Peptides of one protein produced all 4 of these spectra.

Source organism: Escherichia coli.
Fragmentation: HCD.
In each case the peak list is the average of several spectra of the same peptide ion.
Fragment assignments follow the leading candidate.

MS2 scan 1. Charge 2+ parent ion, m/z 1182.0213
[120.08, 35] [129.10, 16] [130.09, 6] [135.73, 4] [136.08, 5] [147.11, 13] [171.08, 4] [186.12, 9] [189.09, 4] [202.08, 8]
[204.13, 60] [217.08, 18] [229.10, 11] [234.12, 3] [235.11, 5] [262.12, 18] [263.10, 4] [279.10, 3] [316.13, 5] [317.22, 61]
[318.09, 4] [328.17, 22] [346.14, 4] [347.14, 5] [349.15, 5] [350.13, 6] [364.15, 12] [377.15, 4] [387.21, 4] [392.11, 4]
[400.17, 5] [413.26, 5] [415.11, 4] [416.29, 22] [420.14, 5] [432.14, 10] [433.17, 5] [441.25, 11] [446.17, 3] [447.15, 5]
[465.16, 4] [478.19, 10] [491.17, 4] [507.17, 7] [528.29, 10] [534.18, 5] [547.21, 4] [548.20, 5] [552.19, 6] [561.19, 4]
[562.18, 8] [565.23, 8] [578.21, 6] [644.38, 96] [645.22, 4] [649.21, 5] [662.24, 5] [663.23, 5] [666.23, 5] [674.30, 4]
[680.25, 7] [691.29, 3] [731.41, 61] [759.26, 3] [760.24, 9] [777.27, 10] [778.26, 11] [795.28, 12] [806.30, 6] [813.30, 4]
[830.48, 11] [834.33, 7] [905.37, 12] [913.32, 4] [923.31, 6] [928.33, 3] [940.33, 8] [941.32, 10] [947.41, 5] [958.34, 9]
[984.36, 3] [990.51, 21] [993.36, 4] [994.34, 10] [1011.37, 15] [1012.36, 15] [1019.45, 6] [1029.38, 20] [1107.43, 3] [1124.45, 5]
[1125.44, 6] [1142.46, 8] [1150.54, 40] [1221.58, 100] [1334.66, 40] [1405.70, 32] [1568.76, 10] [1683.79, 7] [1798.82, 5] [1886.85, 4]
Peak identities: y1 +K = 147.11, y2 +G = 204.13, y3 +I = 317.22, y4 +V = 416.29, y6 +PM = 644.38, y7 +S = 731.41, y8 +V = 830.48, y9 +C[+57.0215] = 990.51, y10 +C[+57.0215] = 1150.54, y11 +A = 1221.58, y12 +I = 1334.66, y13 +A = 1405.70, y14 +Y = 1568.76, y15 +D = 1683.79, y16 +D = 1798.82, b2 +TD = 217.08, b3 +F = 364.15, b4 +N = 478.19, b5 +S = 565.23, b6 +D = 680.25, b7 +D = 795.28, b8 +Y = 958.34, b9 +A = 1029.38, b10 +I = 1142.46, y1-H2O = 129.10, y1-NH3 = 130.09, y2-H2O = 186.12, b3-H2O = 346.14, b5-H2O = 547.21, b5-NH3 = 548.20, b6-H2O = 662.24, b6-NH3 = 663.23, b7-H2O = 777.27, b7-NH3 = 778.26, b8-H2O = 940.33, b8-NH3 = 941.32, b9-H2O = 1011.37, b9-NH3 = 1012.36, b10-H2O = 1124.45, b10-NH3 = 1125.44, a2 = 189.09, NS internal = 202.08, PM internal = 229.10, FN-CO internal = 234.12, YA internal = 235.11, FN internal = 262.12, DF internal = 263.10, DY internal = 279.10, SPM internal = 316.13, SDD internal = 318.09, PMV internal = 328.17, C[+57.0215]VS internal = 347.14, FNS internal = 349.15, DYA internal = 350.13, DFN internal = 377.15, AC[+57.0215]C[+57.0215] internal = 392.11, C[+57.0215]C[+57.0215]V internal = 420.14, NSDD internal = 432.14, PMVI internal = 441.25, DDYA internal = 465.16, AC[+57.0215]C[+57.0215]V internal = 491.17, C[+57.0215]C[+57.0215]VS internal = 507.17, Imm-F = 120.08, Imm-Y = 136.08
Leading candidate: TDFNSDDYAIAC[+57.0215]C[+57.0215]VSPMVIGK (confidence 0.99)

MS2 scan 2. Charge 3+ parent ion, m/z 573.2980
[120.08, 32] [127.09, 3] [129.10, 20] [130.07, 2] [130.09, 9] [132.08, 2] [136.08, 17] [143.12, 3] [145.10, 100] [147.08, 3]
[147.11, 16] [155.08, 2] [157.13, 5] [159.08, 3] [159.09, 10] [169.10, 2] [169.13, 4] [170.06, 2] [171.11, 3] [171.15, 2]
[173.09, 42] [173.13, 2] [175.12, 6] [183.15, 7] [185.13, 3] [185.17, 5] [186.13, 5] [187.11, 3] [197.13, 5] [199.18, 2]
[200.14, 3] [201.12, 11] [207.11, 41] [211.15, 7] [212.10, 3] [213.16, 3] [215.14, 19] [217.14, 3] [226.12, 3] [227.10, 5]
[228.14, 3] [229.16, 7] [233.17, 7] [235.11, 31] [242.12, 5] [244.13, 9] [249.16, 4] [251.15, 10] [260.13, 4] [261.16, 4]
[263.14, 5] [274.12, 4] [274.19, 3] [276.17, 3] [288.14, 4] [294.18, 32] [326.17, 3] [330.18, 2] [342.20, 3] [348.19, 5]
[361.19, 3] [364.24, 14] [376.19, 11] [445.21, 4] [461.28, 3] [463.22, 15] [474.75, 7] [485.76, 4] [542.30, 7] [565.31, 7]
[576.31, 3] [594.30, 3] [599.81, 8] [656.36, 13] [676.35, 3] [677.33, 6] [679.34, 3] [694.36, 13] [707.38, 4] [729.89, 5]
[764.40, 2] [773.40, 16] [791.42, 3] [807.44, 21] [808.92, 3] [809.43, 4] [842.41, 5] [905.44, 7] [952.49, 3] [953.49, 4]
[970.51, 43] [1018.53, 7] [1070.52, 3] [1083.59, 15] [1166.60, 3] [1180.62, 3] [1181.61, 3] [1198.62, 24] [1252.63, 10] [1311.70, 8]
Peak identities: y1 +K = 147.11, y2 +F = 294.18, y4 +RD = 565.31, y5 +E = 694.36, y6 +I = 807.44, y7 +Y = 970.51, y7++ = 485.76, y8 +I = 1083.59, y8++ = 542.30, y9 +D = 1198.62, y9++ = 599.81, y10 +L = 1311.70, y10++ = 656.36, y11++ +F = 729.89, y12++ +S = 773.40, y13++ +A = 808.92, b2 +TA = 173.09, b3 +S = 260.13, y1-H2O = 129.10, y1-NH3 = 130.09, y2-H2O = 276.17, y5-H2O = 676.35, y5-NH3 = 677.33, y7-H2O = 952.49, y7-NH3 = 953.49, y12-H2O++ = 764.40, b2-H2O = 155.08, b3-H2O = 242.12, a2 = 145.10, AS internal = 159.08, SF-CO internal = 207.11, FL-CO internal = 233.17, SF internal = 235.11, FL internal = 261.16, SFL-H2O internal = 330.18, LDI internal = 342.20, SFL internal = 348.19, FLD internal = 376.19, SFLD internal = 463.22, Imm-F = 120.08, Imm-Y = 136.08, y13++ isotope = 809.43
Leading candidate: TASFLDIYIERDFK (confidence 0.99)

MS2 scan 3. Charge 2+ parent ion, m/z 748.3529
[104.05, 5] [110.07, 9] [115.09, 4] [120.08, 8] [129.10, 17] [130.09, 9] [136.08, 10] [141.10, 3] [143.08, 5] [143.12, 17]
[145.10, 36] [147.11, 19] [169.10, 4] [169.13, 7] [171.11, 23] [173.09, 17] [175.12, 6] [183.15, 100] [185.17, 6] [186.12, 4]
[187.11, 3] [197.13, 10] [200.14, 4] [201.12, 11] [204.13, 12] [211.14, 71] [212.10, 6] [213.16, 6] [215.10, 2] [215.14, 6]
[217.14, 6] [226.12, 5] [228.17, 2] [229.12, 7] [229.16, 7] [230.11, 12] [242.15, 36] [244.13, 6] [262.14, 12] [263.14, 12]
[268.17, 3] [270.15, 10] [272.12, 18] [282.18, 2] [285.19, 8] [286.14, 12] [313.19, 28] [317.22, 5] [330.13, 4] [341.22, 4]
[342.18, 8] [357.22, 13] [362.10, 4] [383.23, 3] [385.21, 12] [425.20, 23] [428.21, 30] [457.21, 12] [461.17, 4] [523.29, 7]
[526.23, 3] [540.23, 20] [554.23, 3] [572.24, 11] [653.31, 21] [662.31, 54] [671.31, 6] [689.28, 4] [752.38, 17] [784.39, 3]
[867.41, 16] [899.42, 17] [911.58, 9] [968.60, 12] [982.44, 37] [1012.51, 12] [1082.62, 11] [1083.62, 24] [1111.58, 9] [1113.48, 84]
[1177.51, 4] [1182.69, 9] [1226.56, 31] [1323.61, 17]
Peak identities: y1 +K = 147.11, y2 +D = 262.14, y3 +Y = 425.20, y4 +D = 540.23, y5 +L = 653.31, y6 +V = 752.38, y7 +D = 867.41, y8 +D = 982.44, y9 +M = 1113.48, y10 +L = 1226.56, y11 +P = 1323.61, y11++ = 662.31, b2 +TA = 173.09, b3 +P = 270.15, b4 +L = 383.23, y1-H2O = 129.10, y1-NH3 = 130.09, y2-H2O = 244.13, a2 = 145.10, a3 = 242.15, AP-CO internal = 141.10, AP internal = 169.10, PL-CO internal = 183.15, VL-CO internal = 185.17, DV-CO internal = 187.11, LD-CO internal = 201.12, PL internal = 211.14, VL internal = 213.16, DV internal = 215.10, LD internal = 229.12, APL internal = 282.18, DDV internal = 330.13, PLM internal = 342.18, MDD internal = 362.10, PLMD internal = 457.21, MDDV internal = 461.17, PLMDD internal = 572.24, PLMDDV internal = 671.31, Imm-M = 104.05, Imm-Y = 136.08
Leading candidate: TAPLMDDVLDYDK (confidence 0.99)

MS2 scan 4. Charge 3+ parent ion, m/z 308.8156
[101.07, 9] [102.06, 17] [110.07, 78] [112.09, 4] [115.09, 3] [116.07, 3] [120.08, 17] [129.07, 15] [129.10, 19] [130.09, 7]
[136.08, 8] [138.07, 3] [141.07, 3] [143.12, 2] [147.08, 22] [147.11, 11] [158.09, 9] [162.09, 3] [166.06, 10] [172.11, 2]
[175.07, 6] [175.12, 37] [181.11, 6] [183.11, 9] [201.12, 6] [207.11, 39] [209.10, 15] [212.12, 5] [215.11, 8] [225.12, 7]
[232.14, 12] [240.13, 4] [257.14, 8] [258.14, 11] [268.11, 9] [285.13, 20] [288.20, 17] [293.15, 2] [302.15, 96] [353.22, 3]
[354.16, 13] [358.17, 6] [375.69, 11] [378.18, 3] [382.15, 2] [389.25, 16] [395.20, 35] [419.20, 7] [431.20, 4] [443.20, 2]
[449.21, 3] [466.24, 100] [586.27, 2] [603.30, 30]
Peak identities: y1 +R = 175.12, y2 +G = 232.14, y3 +Y = 395.20, y4 +A = 466.24, y5 +H = 603.30, y5++ = 302.15, y6++ +F = 375.69, y7++ +S = 419.20, b2 +SS = 175.07, y1-NH3 = 158.09, y2-NH3 = 215.11, y3-NH3 = 378.18, y4-NH3 = 449.21, y5-NH3 = 586.27, a2 = 147.08, HA-CO internal = 181.11, HA internal = 209.10, FH-CO internal = 257.14, FH internal = 285.13, SFHA internal = 443.20, Imm-H = 110.07, Imm-R-NH3 = 112.09, Imm-F = 120.08, Imm-Y = 136.08
Leading candidate: SSFHAYGR (confidence 0.99)

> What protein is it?
PFL-like enzyme TdcE (tdcE, P42632).

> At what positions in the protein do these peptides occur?
SSFHAYGR (125-132), TASFLDIYIERDFK (284-297), TDFNSDDYAIACCVSPMVIGK (412-432), TAPLMDDVLDYDK (467-479).

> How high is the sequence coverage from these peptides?
Sequence coverage is 7% (56 of 764 residues).